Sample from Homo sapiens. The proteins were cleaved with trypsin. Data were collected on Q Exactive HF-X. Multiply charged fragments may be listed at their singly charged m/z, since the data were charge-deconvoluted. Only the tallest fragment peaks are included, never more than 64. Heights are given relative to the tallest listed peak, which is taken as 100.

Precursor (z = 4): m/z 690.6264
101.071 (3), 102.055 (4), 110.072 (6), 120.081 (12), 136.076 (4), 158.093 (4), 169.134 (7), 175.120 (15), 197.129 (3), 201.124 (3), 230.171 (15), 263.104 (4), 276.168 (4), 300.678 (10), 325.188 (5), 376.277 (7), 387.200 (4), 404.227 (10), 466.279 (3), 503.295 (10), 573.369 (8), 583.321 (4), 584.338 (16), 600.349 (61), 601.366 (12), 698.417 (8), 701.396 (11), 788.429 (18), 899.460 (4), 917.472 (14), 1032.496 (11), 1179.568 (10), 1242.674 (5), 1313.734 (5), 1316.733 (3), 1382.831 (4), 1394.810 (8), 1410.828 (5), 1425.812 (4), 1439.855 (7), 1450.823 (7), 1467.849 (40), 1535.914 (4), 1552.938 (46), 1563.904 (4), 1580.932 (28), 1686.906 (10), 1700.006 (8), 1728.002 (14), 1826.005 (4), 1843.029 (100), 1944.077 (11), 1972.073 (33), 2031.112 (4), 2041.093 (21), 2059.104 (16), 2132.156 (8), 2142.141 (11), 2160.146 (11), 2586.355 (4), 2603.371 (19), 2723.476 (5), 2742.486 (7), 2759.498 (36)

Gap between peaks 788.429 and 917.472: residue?
The interval measures 129.043 and matches glutamate (E), residue mass 129.043.

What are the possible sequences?
(+229.16)-RTNPPGGK(+229.16)GSGIFDESTPVQTR (confident, 99%)

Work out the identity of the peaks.
101.07 is immonium Q, 102.06 is immonium E, 120.08 is immonium F, 158.09 is y1-NH3, 169.13 is internal PV-CO, 175.12 is y1, 197.13 is internal PV, 230.17 is tag ion, 263.10 is internal FD, 276.17 is y2, 300.68 is y5^2+, 325.19 is internal PVQ, 387.20 is y3-NH3, 404.23 is y3, 503.30 is y4, 573.37 is a3, 583.32 is y5-NH3, 584.34 is b3-NH3, 600.35 is y5, 601.37 is b3, 698.42 is b4, 701.40 is y6, 788.43 is y7, 899.46 is y8-H2O, 917.47 is y8, 1032.50 is y9, 1179.57 is y10, 1242.67 is b20^2+, 1382.83 is a10, 1410.83 is b10, 1439.86 is a11, 1450.82 is b11-NH3, 1467.85 is b11, 1552.94 is a12, 1563.90 is b12-NH3, 1580.93 is b12, 1700.01 is a13, 1728.00 is b13, 1826.01 is b14-NH3, 1843.03 is b14, 1944.08 is a15, 1972.07 is b15, 2031.11 is a16, 2041.09 is b16-H2O, 2059.10 is b16, 2132.16 is a17, 2142.14 is b17-H2O, 2160.15 is b17, 2759.50 is prec

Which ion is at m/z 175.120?
m/z 175.120 is labelled y1, which refers to the last residue (R), charge 1+.

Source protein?
Jupiter microtubule associated homolog 2 (JPT2, Q9H910), residues 60 to 81.